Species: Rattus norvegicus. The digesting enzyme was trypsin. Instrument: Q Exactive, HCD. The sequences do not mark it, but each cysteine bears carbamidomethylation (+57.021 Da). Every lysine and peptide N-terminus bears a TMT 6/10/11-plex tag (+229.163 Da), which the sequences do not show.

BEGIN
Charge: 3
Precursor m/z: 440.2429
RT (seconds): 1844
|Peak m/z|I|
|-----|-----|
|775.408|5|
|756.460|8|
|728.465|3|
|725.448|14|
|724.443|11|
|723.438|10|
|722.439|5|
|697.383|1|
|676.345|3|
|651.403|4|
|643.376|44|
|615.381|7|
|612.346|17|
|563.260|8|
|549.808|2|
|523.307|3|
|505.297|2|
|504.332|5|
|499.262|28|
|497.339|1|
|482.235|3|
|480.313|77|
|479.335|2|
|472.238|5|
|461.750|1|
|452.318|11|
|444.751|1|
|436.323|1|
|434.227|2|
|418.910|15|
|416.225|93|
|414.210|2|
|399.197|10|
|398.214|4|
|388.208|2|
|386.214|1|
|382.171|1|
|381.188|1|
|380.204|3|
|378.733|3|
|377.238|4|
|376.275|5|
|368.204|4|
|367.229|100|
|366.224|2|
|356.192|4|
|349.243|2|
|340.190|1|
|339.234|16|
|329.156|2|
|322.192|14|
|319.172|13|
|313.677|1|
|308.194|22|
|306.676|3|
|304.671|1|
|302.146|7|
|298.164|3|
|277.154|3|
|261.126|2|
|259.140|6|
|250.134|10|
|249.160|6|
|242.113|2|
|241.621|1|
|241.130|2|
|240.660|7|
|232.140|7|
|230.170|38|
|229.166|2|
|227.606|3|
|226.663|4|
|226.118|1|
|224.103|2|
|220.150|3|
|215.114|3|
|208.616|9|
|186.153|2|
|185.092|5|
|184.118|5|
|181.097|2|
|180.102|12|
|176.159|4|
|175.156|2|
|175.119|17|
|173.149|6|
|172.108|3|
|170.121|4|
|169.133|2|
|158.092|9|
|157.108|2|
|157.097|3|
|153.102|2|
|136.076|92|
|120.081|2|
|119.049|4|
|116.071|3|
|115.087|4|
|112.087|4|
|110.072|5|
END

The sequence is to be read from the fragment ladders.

Precursor (3+) at m/z 440.2429: neutral mass 1317.707 Da.

From the C-terminus, the y series, with water plus one proton (19.018) as its origin:
y1 175.119: +156.101 = R
y2 232.140: +57.021 = G
y3 319.172: +87.032 = S
y4 416.225: +97.053 = P
y5 563.260: +147.035 = M(+15.99)
y6 676.345: +113.085 = L/I
Last y ion to whole peptide (MH+): 642.37 = a stretch of undetermined residues

From the N-terminus, the b series, with one proton (1.007) as its origin:
b1 367.229: +366.222 = H with the terminal +229.16
b2 480.313: +113.084 = L/I
b3 643.376: +163.063 = Y
b4 756.460: +113.084 = L/I

Peptide match HIYLM(+15.99)PSGR; calc. mass 1317.707 Da. The steps do not tell L from I, so the letters chosen there are not shown by the ladders.

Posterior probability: 99%
Assigned peaks: 110.072: immonium H, 112.087: immonium R-17, 136.076: immonium Y, 157.097: internal PS-28, 157.108: y1-18, 158.092: y1-17, 175.119: y1, 184.118: b1(2+), 185.092: internal PS, 208.616: y4(2+), 215.114: y2-17, 224.103: internal PSG-18, 226.118: y6(3+), 230.170: whole tag, 232.140: y2, 240.660: b2(2+), 242.113: internal PSG, 249.160: internal IY-28, 261.126: internal LM(+15.99), 277.154: internal IY, 302.146: y3-17, 319.172: y3, 322.192: b3(2+), 339.234: a1, 367.229: b1, 378.733: b4(2+), 398.214: y4-18, 399.197: y4-17, 416.225: y4, 418.910: precursor-64(3+), 452.318: a2, 480.313: b2, 499.262: y5-64, 563.260: y5, 612.346: y6-64, 615.381: a3, 643.376: b3, 676.345: y6, 728.465: a4, 756.460: b4, 775.408: y7-64